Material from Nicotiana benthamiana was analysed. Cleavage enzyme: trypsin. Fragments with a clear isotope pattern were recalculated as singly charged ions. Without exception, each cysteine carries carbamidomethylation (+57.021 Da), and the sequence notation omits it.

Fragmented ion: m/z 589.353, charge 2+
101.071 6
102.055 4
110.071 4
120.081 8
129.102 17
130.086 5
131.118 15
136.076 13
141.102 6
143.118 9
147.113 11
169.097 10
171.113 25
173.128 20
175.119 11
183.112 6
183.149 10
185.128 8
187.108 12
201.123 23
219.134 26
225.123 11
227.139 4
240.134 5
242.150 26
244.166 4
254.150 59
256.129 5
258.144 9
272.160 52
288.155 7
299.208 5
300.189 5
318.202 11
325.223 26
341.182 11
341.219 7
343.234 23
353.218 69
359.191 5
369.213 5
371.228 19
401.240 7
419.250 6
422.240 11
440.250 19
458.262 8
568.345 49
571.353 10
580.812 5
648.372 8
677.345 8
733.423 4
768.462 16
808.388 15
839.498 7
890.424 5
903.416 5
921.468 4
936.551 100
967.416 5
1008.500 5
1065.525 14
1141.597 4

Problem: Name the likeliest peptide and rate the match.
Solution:
1) IQPASLPPVAGK - 99%

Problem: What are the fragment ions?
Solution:
m/z 101.071: imm Q
m/z 129.102: y(1)-H2O
m/z 130.086: y(1)-NH3
m/z 147.113: y(1)
m/z 187.108: y(2)-NH3
m/z 225.123: b(2)-NH3
m/z 242.150: b(2)
m/z 254.150: int(ASL-H2O)
m/z 256.129: int(PAS)
m/z 258.144: y(3)-NH3
m/z 272.160: int(ASL)
m/z 341.219: y(7)^2
m/z 369.213: int(PASL)
m/z 422.240: int(PPVAG)
m/z 568.345: y(6)
m/z 768.462: y(8)
m/z 839.498: y(9)
m/z 936.551: y(10)

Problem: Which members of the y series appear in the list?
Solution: y1, y6, y7, y8, y9 and y10.